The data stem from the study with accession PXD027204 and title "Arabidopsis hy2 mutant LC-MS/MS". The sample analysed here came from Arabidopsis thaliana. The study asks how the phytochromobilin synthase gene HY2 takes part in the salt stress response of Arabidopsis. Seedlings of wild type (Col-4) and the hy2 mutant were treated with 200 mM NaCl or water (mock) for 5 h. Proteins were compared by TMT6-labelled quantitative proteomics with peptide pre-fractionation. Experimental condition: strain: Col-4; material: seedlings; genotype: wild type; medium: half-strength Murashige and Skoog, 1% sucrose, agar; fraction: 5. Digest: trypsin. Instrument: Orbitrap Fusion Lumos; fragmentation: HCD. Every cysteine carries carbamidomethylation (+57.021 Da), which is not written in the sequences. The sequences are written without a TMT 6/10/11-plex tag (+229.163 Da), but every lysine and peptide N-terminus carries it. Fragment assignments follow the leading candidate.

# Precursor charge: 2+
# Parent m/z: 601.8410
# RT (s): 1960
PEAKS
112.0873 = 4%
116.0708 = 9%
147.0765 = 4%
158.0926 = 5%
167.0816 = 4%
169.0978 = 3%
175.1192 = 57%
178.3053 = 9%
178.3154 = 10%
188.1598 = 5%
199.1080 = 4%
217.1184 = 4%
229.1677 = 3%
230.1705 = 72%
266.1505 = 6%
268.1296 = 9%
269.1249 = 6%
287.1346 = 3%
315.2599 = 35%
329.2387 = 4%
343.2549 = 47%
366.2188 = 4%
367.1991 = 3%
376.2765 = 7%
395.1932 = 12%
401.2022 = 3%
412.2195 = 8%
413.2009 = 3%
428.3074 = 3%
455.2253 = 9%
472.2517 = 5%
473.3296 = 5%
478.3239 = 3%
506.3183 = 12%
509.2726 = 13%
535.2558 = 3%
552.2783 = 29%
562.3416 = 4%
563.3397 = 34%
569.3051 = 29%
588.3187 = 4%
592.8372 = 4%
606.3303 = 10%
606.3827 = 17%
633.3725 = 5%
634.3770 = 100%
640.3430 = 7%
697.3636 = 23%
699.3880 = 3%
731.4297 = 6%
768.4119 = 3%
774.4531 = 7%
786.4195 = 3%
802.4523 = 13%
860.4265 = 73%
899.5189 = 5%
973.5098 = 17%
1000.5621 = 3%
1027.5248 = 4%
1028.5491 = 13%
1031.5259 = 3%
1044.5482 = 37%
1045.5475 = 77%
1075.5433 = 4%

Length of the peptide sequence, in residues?
Its length is 9 residues.

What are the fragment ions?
{"y1": 175.12, "y4": 472.25, "y5": 569.31, "y6": 640.34, "y7": 697.36, "y8": 860.43, "b1": 343.25, "b2": 506.32, "b3": 563.34, "b4": 634.38, "b5": 731.43, "b7": 899.52, "y1-NH3": 158.09, "y2-NH3": 287.13, "y4-NH3": 455.23, "y5-NH3": 552.28, "a1": 315.26, "a2": 478.32, "a4": 606.38, "p-H2O²⁺": 592.84, "internal AP": 169.10, "internal APP": 266.15, "internal PPAE": 395.19, "imm(R-NH3)": 112.09, "cleaved tag": 230.17}

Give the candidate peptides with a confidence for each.
IYGAPPAER
Match probability: 99%